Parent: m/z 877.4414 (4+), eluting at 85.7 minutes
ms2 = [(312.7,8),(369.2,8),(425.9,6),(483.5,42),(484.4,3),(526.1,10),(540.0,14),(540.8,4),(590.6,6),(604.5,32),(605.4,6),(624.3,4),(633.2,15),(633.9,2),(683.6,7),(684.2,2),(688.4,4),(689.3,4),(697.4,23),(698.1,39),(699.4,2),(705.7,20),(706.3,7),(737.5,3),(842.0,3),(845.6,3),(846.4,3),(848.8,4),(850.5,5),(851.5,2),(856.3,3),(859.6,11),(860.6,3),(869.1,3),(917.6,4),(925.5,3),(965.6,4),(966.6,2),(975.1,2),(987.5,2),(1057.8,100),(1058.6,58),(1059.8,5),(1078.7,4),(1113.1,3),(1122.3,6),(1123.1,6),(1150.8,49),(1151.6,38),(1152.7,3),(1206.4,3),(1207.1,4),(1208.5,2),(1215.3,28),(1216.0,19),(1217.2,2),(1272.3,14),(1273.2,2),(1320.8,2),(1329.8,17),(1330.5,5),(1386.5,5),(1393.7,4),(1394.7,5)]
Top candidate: [TMT6plex]-AAHDLLDIEGEPALDC[Nethylmaleimide]RPIQETTDSISSR
Probability correct: 0.90
Elemental formula: C145[13C]4H241N40[15N]O54S
Calculated monoisotopic mass: 3505.7198 Da
Precursor error: +4.8 ppm
Explained intensity: 53%
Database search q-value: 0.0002
Protein match: Microtubule-actin cross-linking factor 1, isoforms 1/2/3/4 (Macf1, Q9QXZ0)
Protein positions: 4026-4054
Peak identities: y14²⁺ (859.6), y18²⁺ (1057.8), y18³⁺ (705.7), y19²⁺ (1122.3), y20²⁺ (1150.8), y21²⁺ (1215.3), b4 (624.3), b4²⁺ (312.7), b5 (737.5), b6 (850.5), b6²⁺ (425.9), b7 (965.6), b7²⁺ (483.5), b8²⁺ (540.0), b9²⁺ (604.5), b10²⁺ (633.2), b11 (1393.7), b11²⁺ (697.4), b6 M+1 (851.5), b7 M+1 (966.6)

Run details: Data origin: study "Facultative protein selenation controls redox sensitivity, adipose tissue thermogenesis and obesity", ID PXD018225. The specimen is from Mus musculus. The digestion used trypsin. Fragmentation by CID; spectra measured on LTQ Orbitrap Velos. Fragment tolerance: 0.5 m/z.